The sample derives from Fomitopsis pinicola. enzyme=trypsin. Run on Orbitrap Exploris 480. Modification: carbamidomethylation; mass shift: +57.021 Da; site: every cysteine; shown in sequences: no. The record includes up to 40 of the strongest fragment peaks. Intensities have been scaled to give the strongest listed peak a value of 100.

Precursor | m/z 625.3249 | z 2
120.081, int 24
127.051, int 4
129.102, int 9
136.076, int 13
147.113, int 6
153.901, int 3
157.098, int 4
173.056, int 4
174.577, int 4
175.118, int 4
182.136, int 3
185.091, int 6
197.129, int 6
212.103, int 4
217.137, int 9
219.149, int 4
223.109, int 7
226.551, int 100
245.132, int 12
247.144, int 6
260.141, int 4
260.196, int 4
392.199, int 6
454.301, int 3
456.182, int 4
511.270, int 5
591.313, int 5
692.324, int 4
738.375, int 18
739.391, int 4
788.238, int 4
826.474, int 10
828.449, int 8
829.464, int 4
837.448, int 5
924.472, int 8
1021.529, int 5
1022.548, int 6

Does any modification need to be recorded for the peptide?
No, none to report.

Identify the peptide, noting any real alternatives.
IDPSVFSEISR
Chance of being right: 0.99
Alternatives: n/a

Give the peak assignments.
120.081 Imm-F | 175.118 y1 | 511.270 y9^2 | 591.313 y5 | 738.375 y6 | 837.448 y7 | 924.472 y8 | 1021.529 y9